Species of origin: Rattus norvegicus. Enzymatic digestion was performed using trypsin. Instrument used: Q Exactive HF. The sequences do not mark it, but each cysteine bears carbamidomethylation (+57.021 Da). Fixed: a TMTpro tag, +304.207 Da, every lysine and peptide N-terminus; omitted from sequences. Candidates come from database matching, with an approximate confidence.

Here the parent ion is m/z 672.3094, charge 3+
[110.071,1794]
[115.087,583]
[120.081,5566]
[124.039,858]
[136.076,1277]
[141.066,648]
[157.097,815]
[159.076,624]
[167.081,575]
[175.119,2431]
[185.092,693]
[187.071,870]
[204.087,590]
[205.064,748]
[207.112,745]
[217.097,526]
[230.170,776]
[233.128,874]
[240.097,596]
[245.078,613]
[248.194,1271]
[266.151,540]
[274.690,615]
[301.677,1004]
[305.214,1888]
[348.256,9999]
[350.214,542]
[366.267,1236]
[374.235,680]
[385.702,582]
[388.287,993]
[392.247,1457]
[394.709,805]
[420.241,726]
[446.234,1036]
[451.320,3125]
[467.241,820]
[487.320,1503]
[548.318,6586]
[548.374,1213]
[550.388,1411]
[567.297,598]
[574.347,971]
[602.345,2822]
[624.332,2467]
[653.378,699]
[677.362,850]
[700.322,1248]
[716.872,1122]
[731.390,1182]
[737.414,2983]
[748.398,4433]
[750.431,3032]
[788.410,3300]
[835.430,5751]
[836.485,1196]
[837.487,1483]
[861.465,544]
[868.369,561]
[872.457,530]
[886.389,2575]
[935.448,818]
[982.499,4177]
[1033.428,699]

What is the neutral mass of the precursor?
By the relation M = (m/z − 1.00728) × 3, M is 2013.906 Da.

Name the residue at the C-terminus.
R (arginine).

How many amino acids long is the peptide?
A total of 14 residues.

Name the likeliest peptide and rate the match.
1. S[Phospho]IDEGM[Oxidation]FSAEPYLR - high, 99%

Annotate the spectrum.
548.318  y(4)
835.430  y(7)
120.081  imm F
748.398  y(6)
982.499  y(8)
788.410  b(5)-98
602.345  b(3)-98
886.389  b(5)
175.119  y(1)
305.214  tag ion
487.320  b(2)-98
136.076  imm Y
700.322  b(3)
731.390  b(4)-98
187.071  internal EG
677.362  y(5)
935.448  b(6)-98
205.064  internal GM[Oxidation]
1033.428  b(6)
141.066  internal SA-18
159.076  internal SA
245.078  internal DE
868.369  b(5)-18
266.151  y(4)-17^2+

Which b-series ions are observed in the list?
b3, b5 and b6.